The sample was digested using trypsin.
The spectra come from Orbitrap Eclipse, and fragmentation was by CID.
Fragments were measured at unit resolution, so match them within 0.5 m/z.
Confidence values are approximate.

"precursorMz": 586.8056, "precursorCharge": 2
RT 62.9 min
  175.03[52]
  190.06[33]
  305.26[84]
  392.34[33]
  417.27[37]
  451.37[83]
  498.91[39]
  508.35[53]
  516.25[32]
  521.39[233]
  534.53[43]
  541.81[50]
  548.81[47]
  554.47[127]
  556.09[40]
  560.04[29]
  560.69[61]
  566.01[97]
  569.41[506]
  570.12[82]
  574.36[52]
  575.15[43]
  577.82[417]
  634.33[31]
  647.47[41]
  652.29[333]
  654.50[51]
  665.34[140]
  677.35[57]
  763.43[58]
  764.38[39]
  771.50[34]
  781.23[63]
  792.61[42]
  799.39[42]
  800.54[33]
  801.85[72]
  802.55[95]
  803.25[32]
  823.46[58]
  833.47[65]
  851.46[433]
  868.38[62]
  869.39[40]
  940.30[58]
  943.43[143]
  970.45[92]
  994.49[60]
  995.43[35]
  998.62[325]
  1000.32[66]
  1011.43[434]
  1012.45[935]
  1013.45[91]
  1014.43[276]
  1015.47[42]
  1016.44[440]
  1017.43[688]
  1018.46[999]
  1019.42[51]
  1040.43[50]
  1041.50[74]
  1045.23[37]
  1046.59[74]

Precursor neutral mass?
Neutral mass: 1171.597 Da; formula: (m/z − 1.00728) × 2.

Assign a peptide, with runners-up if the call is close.
(tmtpro)-SEGSWFR
Probability: 0.99

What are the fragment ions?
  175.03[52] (y1)
  190.06[33] (none)
  305.26[84] (y2-NH3)
  392.34[33] (b1)
  417.27[37] (none)
  451.37[83] (none)
  498.91[39] (none)
  508.35[53] (y3)
  516.25[32] (none)
  521.39[233] (b2)
  534.53[43] (none)
  541.81[50] (none)
  548.81[47] (none)
  554.47[127] (none)
  556.09[40] (none)
  560.04[29] (none)
  560.69[61] (none)
  566.01[97] (none)
  569.41[506] (none)
  570.12[82] (none)
  574.36[52] (none)
  575.15[43] (none)
  577.82[417] (prec-H2O 2+)
  634.33[31] (y5-H2O)
  647.47[41] (b4-H2O)
  652.29[333] (y5)
  654.50[51] (none)
  665.34[140] (b4)
  677.35[57] (none)
  763.43[58] (y6-H2O)
  764.38[39] (none)
  771.50[34] (none)
  781.23[63] (y6)
  792.61[42] (none)
  799.39[42] (none)
  800.54[33] (none)
  801.85[72] (none)
  802.55[95] (none)
  803.25[32] (none)
  823.46[58] (a5)
  833.47[65] (b5-H2O)
  851.46[433] (b5)
  868.38[62] (none)
  869.39[40] (none)
  940.30[58] (none)
  943.43[143] (none)
  970.45[92] (a6)
  994.49[60] (none)
  995.43[35] (none)
  998.62[325] (b6)
  1000.32[66] (none)
  1011.43[434] (none)
  1012.45[935] (none)
  1013.45[91] (none)
  1014.43[276] (none)
  1015.47[42] (none)
  1016.44[440] (none)
  1017.43[688] (none)
  1018.46[999] (none)
  1019.42[51] (none)
  1040.43[50] (none)
  1041.50[74] (none)
  1045.23[37] (none)
  1046.59[74] (none)

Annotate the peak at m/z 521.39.
m/z 521.39 corresponds to b2, i.e. the first 2 residues (SE), charge 1+.

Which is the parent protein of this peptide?
Protein NipSnap homolog 1 (Nipsnap1, O55125), residues 39 to 45.

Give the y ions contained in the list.
y1, y3, y5 and y6.

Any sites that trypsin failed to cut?
No, none.